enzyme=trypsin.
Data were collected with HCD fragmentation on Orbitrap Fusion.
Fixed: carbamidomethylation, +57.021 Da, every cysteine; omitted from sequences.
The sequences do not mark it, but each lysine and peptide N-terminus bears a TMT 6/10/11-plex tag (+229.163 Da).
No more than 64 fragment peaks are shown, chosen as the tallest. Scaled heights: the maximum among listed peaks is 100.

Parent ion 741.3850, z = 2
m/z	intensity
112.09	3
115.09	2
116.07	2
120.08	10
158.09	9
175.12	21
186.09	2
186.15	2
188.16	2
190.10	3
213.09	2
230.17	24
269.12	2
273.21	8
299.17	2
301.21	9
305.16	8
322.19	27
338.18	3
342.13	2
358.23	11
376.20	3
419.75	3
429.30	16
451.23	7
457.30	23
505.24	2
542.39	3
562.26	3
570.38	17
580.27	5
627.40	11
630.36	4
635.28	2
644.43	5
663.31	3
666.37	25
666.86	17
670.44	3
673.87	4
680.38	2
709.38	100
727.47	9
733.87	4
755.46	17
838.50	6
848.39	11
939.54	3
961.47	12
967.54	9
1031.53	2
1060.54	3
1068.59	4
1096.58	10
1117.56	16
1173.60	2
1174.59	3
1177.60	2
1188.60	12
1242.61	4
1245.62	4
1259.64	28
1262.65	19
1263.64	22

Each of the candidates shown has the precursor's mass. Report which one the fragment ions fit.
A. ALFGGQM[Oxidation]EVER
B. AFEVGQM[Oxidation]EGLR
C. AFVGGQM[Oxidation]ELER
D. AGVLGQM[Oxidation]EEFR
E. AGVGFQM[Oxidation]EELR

(D)
Matched b and y fragment ions: 2 for A, 2 for B, 2 for C, 11 for D and 4 for E.

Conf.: 99%
Interpreted peaks:
imm(R-NH3) 112.09
imm(F) 120.08
y1-NH3 158.09
y1 175.12
whole tag 230.17
a1 273.21
internal LGQ 299.17
b1 301.21
y2-NH3 305.16
y2 322.19
b2 358.23
a3 429.30
y3 451.23
b3 457.30
a4 542.39
y4-H2O 562.26
b4 570.38
y4 580.27
b5 627.40
y5-CH4SO 663.31
p-CH4SO(2+) 709.38
a6 727.47
b6 755.46
b7-CH4SO 838.50
y7-CH4SO 848.39
y8-CH4SO 961.47
b8-CH4SO 967.54
b8 1031.53
y9-CH4SO 1060.54
b9-CH4SO 1096.58
y10-CH4SO 1117.56